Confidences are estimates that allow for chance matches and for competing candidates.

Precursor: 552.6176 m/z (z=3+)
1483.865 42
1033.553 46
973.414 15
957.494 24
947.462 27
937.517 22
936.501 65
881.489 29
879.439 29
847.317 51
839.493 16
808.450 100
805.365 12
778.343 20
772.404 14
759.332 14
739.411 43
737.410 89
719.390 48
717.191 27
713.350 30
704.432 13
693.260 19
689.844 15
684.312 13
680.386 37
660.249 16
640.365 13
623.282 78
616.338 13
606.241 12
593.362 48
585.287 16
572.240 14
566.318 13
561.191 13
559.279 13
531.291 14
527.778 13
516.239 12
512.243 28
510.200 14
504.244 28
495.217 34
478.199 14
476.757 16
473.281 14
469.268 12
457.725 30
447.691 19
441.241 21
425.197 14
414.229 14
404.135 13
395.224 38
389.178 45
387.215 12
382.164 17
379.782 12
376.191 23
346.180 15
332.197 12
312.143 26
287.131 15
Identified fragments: 287.131 is int AAGS, 395.224 is y3, 495.217 is b4, 559.279 is b5-CH4SO, 593.362 is y5, 606.241 is b5-NH3, 623.282 is b5, 680.386 is y6, 689.844 is y14-NH3²⁺, 713.350 is b7-CH4SO, 719.390 is y7-H2O, 737.410 is y7, 759.332 is b7-H2O, 808.450 is y8, 936.501 is y10, 1033.553 is y11
Sequences that fit:
1. M[Oxidation]IYAQPGAAGSVVTFK (highly likely)
Chemical formula: C75H118N18O22S; Mass error: -4.8 ppm; Explained intensity: 42%; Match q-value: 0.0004; Precursor neutral mass: 1654.831 Da

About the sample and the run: Peptides were produced with trypsin as the protease. Measured on timsTOF Pro.